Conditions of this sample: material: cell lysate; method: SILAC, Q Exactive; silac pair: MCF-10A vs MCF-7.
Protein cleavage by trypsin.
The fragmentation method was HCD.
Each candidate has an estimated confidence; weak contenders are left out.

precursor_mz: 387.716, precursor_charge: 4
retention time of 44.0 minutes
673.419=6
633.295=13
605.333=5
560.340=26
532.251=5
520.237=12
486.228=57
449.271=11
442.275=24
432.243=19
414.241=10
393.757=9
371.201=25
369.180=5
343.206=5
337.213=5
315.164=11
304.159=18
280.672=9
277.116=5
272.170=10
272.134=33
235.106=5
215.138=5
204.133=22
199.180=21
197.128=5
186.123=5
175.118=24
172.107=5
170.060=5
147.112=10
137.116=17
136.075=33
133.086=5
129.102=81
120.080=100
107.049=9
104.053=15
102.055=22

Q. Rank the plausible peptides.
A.
- RDVDFELIKVEGK (almost certain)

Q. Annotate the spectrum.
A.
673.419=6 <y_6+>
633.295=13 <b_5+>
605.333=5 <unassigned>
560.340=26 <y_5+>
532.251=5 <unassigned>
520.237=12 <unassigned>
486.228=57 <b_4+>
449.271=11 <y_8-H2O++>
442.275=24 <unassigned>
432.243=19 <y_4+>
414.241=10 <unassigned>
393.757=9 <y_7++>
371.201=25 <b_3+>
369.180=5 <unassigned>
343.206=5 <a_3+>
337.213=5 <y_6++>
315.164=11 <y_3-H2O+>
304.159=18 <unassigned>
280.672=9 <y_5++>
277.116=5 <int. FE>
272.170=10 <unassigned>
272.134=33 <b_2+>
235.106=5 <b_4-NH3++>
215.138=5 <unassigned>
204.133=22 <y_2+>
199.180=21 <unassigned>
197.128=5 <unassigned>
186.123=5 <y_2-H2O+>
175.118=24 <unassigned>
172.107=5 <unassigned>
170.060=5 <unassigned>
147.112=10 <y_1+>
137.116=17 <unassigned>
136.075=33 <unassigned>
133.086=5 <unassigned>
129.102=81 <y_1-H2O+>
120.080=100 <immonium F>
107.049=9 <unassigned>
104.053=15 <unassigned>
102.055=22 <immonium E>

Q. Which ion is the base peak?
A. The peak at m/z 120.080 belongs to immonium F, i.e. the immonium ion of phenylalanine.

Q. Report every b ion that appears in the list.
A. b2, b3, b4 and b5.